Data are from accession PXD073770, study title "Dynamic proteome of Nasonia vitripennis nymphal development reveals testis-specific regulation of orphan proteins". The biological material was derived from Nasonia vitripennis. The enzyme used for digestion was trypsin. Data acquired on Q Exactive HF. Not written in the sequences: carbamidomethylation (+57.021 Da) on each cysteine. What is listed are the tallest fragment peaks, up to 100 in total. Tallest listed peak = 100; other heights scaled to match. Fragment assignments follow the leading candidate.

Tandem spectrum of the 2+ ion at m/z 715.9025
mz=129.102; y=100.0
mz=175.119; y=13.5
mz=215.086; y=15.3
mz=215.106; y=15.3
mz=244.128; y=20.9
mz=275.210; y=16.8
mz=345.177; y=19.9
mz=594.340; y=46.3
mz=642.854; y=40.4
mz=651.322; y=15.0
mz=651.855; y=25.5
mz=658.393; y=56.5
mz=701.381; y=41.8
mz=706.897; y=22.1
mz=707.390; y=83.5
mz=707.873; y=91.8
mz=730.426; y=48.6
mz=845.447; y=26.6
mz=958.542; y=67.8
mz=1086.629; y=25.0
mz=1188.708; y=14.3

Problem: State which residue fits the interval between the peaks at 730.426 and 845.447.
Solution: The residue matching the gap of 115.021 is aspartate (D), residue mass 115.027.

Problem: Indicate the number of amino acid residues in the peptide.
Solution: 12 residues.

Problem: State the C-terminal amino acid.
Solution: Lysine, symbol K.

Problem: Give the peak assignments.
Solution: y6 730.426, y7 +D 845.447, y8 +L 958.542, y9 +K 1086.629, y10²⁺ +T 594.340, y11²⁺ +K 658.393, b2 +DK 244.128, b3 +T 345.177, b6 +KLD 701.381, b11²⁺ 642.854, y1-H2O 129.102, p-H2O²⁺ 706.897, p-NH3²⁺ 707.390

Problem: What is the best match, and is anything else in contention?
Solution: DKTKLDRPTTQK
ID confidence: very high, 99%

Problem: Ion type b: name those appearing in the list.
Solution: b2, b3, b6 and b11.

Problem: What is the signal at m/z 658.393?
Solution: At m/z 658.393 the ion is y11²⁺, which denotes the last 11 residues (KTKLDRPTTQK), charge 2+.